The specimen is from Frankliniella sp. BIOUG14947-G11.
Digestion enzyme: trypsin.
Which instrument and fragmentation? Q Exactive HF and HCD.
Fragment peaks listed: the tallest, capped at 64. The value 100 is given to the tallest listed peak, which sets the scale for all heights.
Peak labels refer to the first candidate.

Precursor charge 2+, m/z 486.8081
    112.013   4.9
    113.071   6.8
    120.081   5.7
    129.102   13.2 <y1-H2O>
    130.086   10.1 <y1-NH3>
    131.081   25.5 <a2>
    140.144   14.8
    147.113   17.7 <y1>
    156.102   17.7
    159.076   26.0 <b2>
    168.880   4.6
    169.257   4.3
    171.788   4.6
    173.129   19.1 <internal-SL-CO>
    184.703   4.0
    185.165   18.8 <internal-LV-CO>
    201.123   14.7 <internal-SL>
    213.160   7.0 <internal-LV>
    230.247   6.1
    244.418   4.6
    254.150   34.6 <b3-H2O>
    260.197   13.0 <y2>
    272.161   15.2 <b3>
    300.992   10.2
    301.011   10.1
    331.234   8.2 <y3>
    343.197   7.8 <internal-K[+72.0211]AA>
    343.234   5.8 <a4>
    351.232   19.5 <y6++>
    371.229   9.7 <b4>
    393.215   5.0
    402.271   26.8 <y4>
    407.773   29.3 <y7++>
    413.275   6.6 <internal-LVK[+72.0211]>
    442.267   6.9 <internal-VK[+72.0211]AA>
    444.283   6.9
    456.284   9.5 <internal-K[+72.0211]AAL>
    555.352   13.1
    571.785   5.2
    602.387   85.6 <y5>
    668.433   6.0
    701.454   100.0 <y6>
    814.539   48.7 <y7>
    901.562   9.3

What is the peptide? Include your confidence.
ASLVK[+72.0211]AALK, probable, 90%

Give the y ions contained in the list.
y1, y2, y3, y4, y5, y6 and y7.

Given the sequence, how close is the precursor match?
Theoretical m/z = 486.8080, thus error = +0.1 ppm.